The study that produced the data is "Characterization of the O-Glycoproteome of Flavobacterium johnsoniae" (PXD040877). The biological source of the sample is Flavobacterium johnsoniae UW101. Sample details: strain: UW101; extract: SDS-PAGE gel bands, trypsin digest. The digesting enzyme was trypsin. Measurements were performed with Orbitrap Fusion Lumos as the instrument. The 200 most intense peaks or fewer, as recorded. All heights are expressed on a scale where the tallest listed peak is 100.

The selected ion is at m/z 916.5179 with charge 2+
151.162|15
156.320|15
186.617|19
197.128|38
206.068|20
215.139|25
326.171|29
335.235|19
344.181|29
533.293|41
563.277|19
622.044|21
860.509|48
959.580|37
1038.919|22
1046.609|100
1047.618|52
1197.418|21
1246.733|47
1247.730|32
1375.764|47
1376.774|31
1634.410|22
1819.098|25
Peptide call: LTEIESLSVTLLAESVK, almost certain
Mods: none
Precursor mass error: +1.2 ppm
Share of listed intensity explained: 72%
Species: Flavobacterium johnsoniae
Stretches of unproven order: L1-T2, S6-L7, T10-L12, A13-K17
Peak assignments:
- 1046.609: y10
- 1047.618: y10 iso1
- 860.509: y8
- 1246.733: y12
- 1375.764: y13
- 533.293: y5
- 197.128: b2-H2O
- 959.580: y9
- 1247.730: y12 iso1
- 1376.774: y13 iso1
- 326.171: b3-H2O
- 344.181: b3
- 215.139: b2